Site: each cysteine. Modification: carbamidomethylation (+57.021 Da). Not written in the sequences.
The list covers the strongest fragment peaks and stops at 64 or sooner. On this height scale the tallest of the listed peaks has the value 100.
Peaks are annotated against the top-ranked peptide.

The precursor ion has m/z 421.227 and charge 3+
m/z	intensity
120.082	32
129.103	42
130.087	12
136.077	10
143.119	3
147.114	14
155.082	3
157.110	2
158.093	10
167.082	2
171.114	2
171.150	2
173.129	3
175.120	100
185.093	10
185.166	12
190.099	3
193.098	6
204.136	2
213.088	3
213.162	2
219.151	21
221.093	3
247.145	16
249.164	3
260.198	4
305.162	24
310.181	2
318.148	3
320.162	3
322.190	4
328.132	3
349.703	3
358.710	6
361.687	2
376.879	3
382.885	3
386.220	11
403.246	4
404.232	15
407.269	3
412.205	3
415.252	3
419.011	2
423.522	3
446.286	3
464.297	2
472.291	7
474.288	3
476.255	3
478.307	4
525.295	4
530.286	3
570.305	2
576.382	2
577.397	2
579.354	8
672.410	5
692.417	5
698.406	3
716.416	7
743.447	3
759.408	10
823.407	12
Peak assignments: 147.114 is y1; 260.198 is y2; 407.269 is y3; 204.136 is y3 2+; 478.307 is y4; 579.354 is y5; 716.416 is y6; 358.710 is y6 2+; 415.252 is y7 2+; 525.295 is y9 2+; 382.885 is y10 3+; 213.088 is b2; 129.103 is y1-H2O; 130.087 is y1-NH3; 698.406 is y6-H2O; 349.703 is y6-H2O 2+; 185.093 is a2; 318.148 is int(PGY); 320.162 is int(TAF); 120.082 is F immonium; 136.077 is Y immonium
Best hit: DPGYIHTAFLK, probability 99%
PTMs: none
Calculated mass: 1260.6503 Da
Cleavages seen: 9 of 10

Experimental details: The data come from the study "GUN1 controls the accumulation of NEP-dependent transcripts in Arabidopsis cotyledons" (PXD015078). In terms of species, the sample is from Arabidopsis thaliana. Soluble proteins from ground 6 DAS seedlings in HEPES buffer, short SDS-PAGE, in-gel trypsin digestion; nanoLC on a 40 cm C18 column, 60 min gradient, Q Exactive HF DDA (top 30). Conditions of this sample: strain: Col-0; genotype: wild type; material: seedlings (cotyledons); treatment: lincomycin; time: 6 days after sowing; extract: soluble protein fraction. Digestion of the proteins employed trypsin.